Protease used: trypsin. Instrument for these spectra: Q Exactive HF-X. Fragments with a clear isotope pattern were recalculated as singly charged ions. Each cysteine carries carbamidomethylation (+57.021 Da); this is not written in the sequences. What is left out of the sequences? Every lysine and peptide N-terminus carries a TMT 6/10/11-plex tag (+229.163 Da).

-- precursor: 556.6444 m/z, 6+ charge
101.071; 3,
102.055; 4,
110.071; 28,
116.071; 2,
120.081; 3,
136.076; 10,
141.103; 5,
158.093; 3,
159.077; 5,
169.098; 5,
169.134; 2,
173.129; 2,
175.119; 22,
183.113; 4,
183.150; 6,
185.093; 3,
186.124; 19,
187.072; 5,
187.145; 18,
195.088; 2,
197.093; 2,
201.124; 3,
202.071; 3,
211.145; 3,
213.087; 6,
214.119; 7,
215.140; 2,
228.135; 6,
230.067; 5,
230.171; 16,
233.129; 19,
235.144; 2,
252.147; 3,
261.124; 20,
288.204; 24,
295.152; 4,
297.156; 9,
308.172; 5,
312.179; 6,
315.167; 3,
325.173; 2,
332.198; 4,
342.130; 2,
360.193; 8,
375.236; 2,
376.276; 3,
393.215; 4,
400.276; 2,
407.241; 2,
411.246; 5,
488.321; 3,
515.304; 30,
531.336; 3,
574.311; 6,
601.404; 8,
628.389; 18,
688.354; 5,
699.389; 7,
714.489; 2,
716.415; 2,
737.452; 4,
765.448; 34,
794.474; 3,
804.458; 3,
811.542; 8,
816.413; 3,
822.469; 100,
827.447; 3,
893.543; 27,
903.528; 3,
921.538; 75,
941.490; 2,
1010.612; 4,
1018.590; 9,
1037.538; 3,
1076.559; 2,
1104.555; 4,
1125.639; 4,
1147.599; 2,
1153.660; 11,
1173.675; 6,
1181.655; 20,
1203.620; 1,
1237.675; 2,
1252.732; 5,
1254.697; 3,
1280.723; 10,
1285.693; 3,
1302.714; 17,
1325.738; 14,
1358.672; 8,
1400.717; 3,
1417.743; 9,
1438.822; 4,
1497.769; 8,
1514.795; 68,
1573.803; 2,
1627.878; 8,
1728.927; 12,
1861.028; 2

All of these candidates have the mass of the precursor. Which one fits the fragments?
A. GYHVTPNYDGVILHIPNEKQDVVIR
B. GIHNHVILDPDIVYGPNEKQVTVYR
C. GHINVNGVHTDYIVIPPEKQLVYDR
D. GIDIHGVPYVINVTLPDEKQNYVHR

D, peptide GIDIHGVPYVINVTLPDEKQNYVHR. Number of matched b and y ions: 2 for A, 4 for B, 1 for C and 22 for D.

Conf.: high, 99%
Interpreted peaks:
175.119,y1+
312.179,y2+
411.246,y3+
574.311,y4+
688.354,y5+
816.413,y6+
1173.675,y7+
1302.714,y8+
1417.743,y9+
1514.795,y10+
1627.878,y11+
1728.927,y12+
1285.693,y20++
400.276,b2+
515.304,b3+
628.389,b4+
765.448,b5+
822.469,b6+
921.538,b7+
1018.590,b8+
1181.655,b9+
1280.723,b10+
158.093,y1-NH3+
295.152,y2-NH3+
1400.717,y9-NH3+
1497.769,y10-NH3+
804.458,b6-H2O+
903.528,b7-H2O+
737.452,a5+
794.474,a6+
893.543,a7+
1153.660,a9+
1252.732,a10+
173.129,int. VT-CO
183.113,int. VT-H2O
183.150,int. LP-CO
185.093,int. PD-CO
186.124,int. NV-CO
187.145,int. TL-CO
195.088,int. HG
201.124,int. VT
211.145,int. LP
213.087,int. PD
214.119,int. NV
215.140,int. TL
228.135,int. IN
233.129,int. PY-CO
261.124,int. PY
297.156,int. NVT-H2O
308.172,int. IHG
315.167,int. NVT
342.130,int. PDE
360.193,int. VPY
407.241,int. IHGV
699.389,int. PDEK
827.447,int. PDEKQ
941.490,int. PDEKQN
101.071,imm. Q
102.055,imm. E
110.071,imm. H
136.076,imm. Y
230.171,whole tag